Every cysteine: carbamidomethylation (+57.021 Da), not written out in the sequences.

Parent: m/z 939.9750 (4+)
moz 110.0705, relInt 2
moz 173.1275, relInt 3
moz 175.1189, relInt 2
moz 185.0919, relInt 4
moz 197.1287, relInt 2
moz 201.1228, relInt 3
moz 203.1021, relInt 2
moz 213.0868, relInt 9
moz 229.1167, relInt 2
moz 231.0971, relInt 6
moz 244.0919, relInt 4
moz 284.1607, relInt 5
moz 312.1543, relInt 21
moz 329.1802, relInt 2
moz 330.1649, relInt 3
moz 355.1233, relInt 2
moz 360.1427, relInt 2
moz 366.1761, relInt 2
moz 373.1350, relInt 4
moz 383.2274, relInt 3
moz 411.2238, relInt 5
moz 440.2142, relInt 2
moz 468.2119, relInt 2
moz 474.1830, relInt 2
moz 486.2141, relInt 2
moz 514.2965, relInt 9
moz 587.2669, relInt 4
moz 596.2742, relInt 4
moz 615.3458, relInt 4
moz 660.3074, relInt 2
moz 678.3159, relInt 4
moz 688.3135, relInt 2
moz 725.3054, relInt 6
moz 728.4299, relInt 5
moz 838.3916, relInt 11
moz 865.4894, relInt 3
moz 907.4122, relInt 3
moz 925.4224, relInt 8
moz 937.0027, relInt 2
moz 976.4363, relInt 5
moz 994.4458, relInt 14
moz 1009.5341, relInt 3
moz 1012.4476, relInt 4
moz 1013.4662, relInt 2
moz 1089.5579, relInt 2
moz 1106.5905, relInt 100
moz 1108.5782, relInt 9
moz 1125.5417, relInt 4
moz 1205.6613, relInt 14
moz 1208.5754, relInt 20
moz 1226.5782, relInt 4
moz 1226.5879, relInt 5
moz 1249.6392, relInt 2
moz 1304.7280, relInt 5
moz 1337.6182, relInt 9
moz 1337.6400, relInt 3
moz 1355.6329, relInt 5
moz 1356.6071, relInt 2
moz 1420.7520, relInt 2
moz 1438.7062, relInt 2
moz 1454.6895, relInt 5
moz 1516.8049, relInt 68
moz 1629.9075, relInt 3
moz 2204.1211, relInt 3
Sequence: VEHTEELSSITEVVTTEENIPDVVPGSHLTPIER
Est. probability: 99%
Error: -0.9 ppm
Matched intensity: 87%
Bond coverage: 24 of 33
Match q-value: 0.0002
Neutral mass: 3755.871 Da
Residues whose order the peaks leave open: V1-E2, T4-E5, T15-E17, E18-N19, P21-D22, G26-S27, P31-E33
Identified fragments: 175.1189 y1 | 514.2965 y4 | 615.3458 y5 | 728.4299 y6 | 865.4894 y7 | 1009.5341 y9 | 1106.5905 y10 | 1205.6613 y11 | 1304.7280 y12 | 1516.8049 y14 | 1629.9075 y15 | 937.0027 y17(2+) | 2204.1211 y20 | 229.1167 b2 | 366.1761 b3 | 596.2742 b5 | 725.3054 b6 | 838.3916 b7 | 925.4224 b8 | 1012.4476 b9 | 1125.5417 b10 | 1226.5879 b11 | 1355.6329 b12 | 678.3159 b12(2+) | 1454.6895 b13 | 1089.5579 y10-NH3 | 907.4122 b8-H2O | 994.4458 b9-H2O | 1208.5754 b11-H2O | 1337.6182 b12-H2O | 201.1228 a2 | 185.0919 PD-CO internal | 197.1287 VP internal | 203.1021 TT internal | 213.0868 PD internal | 231.0971 TE internal | 244.0919 EN internal | 312.1543 PDV internal | 330.1649 ELS internal | 355.1233 EEN-H2O internal | 373.1350 EEN internal | 411.2238 PDVV internal | 440.2142 NIPD internal | 474.1830 TEEN internal | 110.0705 immonium H

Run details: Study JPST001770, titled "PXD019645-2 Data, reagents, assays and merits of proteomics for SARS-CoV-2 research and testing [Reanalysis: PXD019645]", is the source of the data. The digesting enzyme was trypsin. Spectra from Orbitrap Fusion Lumos.